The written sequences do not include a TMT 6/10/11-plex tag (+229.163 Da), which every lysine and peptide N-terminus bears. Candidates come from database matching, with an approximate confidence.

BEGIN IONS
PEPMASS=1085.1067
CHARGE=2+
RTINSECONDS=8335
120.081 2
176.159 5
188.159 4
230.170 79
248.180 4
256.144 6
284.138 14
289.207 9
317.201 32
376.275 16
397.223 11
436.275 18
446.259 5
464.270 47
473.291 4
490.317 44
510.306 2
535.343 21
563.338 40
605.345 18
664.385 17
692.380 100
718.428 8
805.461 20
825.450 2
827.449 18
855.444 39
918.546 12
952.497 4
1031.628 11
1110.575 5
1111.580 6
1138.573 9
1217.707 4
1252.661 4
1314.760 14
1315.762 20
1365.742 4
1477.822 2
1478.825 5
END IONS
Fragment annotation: y1 +K = 376.275, y2 +N = 490.317, y3 +D = 605.345, y4 +L = 718.428, y5 +S = 805.461, y6 +L = 918.546, y7 +L = 1031.628, y8 +W = 1217.707, y9 +P = 1314.760, y10 +Y = 1477.822, b1 +S = 317.201, b2 +F = 464.270, b3 +V = 563.338, b4 +E = 692.380, b5 +Y = 855.444, b6 +P = 952.497, b7 +W = 1138.573, y2-NH3 = 473.291, b2-H2O = 446.259, a1 = 289.207, a2 = 436.275, a3 = 535.343, a4 = 664.385, a5 = 827.449, a7 = 1110.575, internal PW-CO = 256.144, internal PW = 284.138, internal PWL = 397.223, internal PWLL = 510.306, imm. F = 120.081, tag ion = 230.170, a7 iso1 = 1111.580, y9 iso1 = 1315.762
First choice: SFVEYPWLLSLDNK, confident, 99%
Mods: only the fixed ones
Precursor mass error: +3.0 ppm
Backbone bonds with an ion: 13 of 13
From protein: Transcription termination factor, mitochondrial (mTTF, Q9V3F3)
Position in protein: 124-137
Protein's organism: Drosophila melanogaster
Order not shown by the fragments: none

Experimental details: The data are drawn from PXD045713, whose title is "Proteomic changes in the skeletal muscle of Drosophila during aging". Taxon: Drosophila melanogaster. Recorded for this sample: run type: fraction series; strain: w1118; material: thorax (skeletal muscle), male; mixed conditions: age 1 week and 8 weeks; fraction: 8. Cleavage enzyme: trypsin. MS2 spectra: HCD, acquired on Orbitrap Fusion.